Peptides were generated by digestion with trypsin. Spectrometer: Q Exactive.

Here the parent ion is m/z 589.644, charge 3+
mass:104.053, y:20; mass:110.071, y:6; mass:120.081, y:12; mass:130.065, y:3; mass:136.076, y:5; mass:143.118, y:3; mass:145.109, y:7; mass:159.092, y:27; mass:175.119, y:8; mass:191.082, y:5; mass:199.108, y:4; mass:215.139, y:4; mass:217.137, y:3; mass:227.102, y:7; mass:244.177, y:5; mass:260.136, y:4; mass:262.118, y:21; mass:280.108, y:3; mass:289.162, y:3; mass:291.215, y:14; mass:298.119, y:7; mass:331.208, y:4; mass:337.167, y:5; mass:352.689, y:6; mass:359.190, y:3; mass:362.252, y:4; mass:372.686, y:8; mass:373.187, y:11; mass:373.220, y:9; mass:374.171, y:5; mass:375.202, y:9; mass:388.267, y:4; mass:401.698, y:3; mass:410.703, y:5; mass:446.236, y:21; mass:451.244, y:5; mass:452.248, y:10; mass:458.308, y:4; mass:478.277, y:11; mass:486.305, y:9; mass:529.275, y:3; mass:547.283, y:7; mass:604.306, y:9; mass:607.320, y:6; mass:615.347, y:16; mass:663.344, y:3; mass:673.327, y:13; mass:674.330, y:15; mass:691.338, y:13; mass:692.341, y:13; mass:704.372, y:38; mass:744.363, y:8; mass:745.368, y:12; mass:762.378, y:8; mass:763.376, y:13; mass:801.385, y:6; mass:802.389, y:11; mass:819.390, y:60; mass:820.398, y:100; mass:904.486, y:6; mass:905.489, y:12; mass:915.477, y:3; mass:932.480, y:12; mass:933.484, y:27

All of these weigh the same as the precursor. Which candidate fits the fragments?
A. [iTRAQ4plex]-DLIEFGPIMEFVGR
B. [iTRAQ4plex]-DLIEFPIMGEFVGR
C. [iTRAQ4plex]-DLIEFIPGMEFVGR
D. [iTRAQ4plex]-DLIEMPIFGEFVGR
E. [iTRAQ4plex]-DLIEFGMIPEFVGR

E, namely [iTRAQ4plex]-DLIEFGMIPEFVGR.

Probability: 0.99
Ions assigned:
| m/z | ion |
|---|---|
| 704.372 | y6+ |
| 104.053 | Imm-M |
| 615.347 | b4+ |
| 120.081 | Imm-F |
| 478.277 | y4+ |
| 373.220 | b2+ |
| 486.305 | b3+ |
| 175.119 | y1+ |
| 145.109 | tag ion |
| 607.320 | y5+ |
| 352.689 | y6++ |
| 374.171 | int PEF |
| 331.208 | y3+ |
| 458.308 | a3+ |
| 260.136 | b1+ |